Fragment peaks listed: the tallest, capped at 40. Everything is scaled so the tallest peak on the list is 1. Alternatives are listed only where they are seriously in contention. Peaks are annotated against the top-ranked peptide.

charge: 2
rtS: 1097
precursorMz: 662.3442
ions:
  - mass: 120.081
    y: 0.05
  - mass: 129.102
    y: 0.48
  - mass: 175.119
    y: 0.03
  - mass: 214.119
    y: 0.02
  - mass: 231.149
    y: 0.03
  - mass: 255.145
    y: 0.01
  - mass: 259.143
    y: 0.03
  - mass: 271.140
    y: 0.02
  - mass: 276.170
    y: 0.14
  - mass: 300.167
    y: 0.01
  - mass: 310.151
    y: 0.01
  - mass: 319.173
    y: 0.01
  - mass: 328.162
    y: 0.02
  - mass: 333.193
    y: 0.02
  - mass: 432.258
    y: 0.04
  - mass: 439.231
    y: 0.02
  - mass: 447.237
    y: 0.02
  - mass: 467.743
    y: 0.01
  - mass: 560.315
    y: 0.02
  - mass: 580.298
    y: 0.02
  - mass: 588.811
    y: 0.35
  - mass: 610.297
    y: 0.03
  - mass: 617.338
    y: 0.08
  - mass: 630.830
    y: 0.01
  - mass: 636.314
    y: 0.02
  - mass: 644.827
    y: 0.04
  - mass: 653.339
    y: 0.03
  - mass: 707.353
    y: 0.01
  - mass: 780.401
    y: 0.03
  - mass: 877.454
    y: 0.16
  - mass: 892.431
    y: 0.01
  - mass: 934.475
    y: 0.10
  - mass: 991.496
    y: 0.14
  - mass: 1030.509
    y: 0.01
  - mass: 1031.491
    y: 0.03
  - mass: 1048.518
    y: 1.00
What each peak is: immonium F = 120.081, y1 = 175.119, b2-NH3 = 259.143, b2 = 276.170, y6-H2O^2+ = 300.167, b3 = 333.193, y4 = 432.258, y8^2+ = 439.231, b5 = 447.237, y9^2+ = 467.743, y5 = 560.315, y12-NH3^2+ = 580.298, y12^2+ = 588.811, y6 = 617.338, prec-H2O^2+ = 653.339, b7 = 707.353, y7 = 780.401, y8 = 877.454, b9 = 892.431, y9 = 934.475, y10 = 991.496, b11-H2O = 1030.509, b11-NH3 = 1031.491, b11 = 1048.518
Peptide candidates:
#1 FKGGGPYGQGVTR [0.99]
PTMs: none
Formula: C59H90N18O17
Error: +0.5 ppm
Intensity explained: 77%
Order not fixed by the main ion series: G10-V11

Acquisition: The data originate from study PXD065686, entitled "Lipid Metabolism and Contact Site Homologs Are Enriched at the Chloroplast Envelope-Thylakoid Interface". In terms of species, the sample is from Lathyrus oleraceus. The proteins had been digested by trypsin. The spectra were recorded on Orbitrap Eclipse.